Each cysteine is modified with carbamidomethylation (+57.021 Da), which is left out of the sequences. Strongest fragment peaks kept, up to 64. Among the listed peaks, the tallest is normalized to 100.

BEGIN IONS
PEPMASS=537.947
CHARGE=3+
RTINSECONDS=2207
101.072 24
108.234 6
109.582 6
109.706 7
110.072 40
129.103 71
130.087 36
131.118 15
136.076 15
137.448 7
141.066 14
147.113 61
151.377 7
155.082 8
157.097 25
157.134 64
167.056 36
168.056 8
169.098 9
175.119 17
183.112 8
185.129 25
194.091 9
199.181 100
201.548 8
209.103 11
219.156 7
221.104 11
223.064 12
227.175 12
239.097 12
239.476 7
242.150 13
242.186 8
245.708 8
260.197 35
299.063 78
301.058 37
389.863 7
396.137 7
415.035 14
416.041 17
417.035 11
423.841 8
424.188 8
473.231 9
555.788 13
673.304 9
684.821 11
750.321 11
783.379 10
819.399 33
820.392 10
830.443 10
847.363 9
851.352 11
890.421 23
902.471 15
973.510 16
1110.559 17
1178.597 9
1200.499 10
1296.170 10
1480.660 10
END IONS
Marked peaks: 147.113 -> y1 +K | 260.197 -> y2 +I | 902.471 -> y7 | 973.510 -> y8 +A | 1110.559 -> y9 +H | 555.788 -> y9^2 | 227.175 -> b2 +LL | 129.103 -> y1-H2O | 130.087 -> y1-NH3 | 242.186 -> y2-H2O | 684.821 -> y11-NH3^2 | 199.181 -> a2 | 101.072 -> Q immonium | 110.072 -> H immonium
Candidate: LLQM(ox)HANNREEIK
Posterior probability: 0.99
PTMs: oxidation on M4
Bond coverage: 6 of 12
Protein match: Elongation factor G 1 (fusA1, Q7WRC7)
Protein positions: 361-373
Protein's organism: Bordetella bronchiseptica
Precursor neutral mass: 1610.819 Da
Stretches of unproven order: Q3-M4, N7-E11

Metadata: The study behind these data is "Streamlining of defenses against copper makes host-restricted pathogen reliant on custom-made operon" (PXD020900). Species: Bordetella bronchiseptica. Sample details: material: cells; medium: Stainer-Scholte medium. The protease here was trypsin. Measured on Q Exactive.